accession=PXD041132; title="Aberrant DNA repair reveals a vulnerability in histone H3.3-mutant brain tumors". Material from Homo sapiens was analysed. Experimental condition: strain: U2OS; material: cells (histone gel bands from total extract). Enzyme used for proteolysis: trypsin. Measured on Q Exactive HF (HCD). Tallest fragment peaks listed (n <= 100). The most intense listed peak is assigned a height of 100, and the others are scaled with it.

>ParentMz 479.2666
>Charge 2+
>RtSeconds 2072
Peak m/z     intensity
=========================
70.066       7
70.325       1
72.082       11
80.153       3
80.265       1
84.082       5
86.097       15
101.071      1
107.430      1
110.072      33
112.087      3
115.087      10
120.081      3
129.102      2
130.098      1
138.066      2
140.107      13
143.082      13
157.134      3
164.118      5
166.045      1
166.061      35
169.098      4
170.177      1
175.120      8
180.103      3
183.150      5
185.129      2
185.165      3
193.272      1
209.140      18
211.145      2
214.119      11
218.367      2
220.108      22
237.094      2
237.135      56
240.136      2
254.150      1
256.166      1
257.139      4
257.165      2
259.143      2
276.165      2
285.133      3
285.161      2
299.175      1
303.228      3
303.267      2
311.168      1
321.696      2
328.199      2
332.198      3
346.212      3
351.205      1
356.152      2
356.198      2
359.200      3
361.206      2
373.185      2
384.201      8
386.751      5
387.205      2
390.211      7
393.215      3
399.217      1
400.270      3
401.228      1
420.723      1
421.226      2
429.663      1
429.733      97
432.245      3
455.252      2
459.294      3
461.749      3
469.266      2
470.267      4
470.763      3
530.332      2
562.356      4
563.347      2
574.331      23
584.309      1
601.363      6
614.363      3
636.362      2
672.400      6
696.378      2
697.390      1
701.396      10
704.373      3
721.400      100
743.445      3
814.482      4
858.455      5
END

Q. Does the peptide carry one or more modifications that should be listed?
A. Yes. The peptide carries the following: propionylation on K4.

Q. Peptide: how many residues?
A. Peptide length = 7 residues.

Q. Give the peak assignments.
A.
| m/z | ion |
|---|---|
| 175.120 | y1 +R |
| 276.165 | y2 +T |
| 390.211 | y3 +N |
| 574.331 | y4 +K(prop) |
| 721.400 | y5 +F |
| 361.206 | y5++ |
| 858.455 | y6 +H |
| 429.733 | y6++ |
| 237.135 | b2 +VH |
| 384.201 | b3 +F |
| 259.143 | y2-NH3 |
| 373.185 | y3-NH3 |
| 704.373 | y5-NH3 |
| 420.723 | y6-H2O++ |
| 421.226 | y6-NH3++ |
| 209.140 | a2 |
| 470.267 | prec-H2O++ |
| 470.763 | prec-NH3++ |
| 257.139 | internal HF-CO |
| 285.133 | internal HF |
| 332.198 | internal FK(prop) |
| 72.082 | Imm-V |
| 110.072 | Imm-H |
| 112.087 | Imm-R-NH3 |
| 120.081 | Imm-F |

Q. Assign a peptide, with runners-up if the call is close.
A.
* VHFK(prop)NTR [good]

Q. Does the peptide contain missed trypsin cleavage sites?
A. No.

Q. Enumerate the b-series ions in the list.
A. b2 and b3.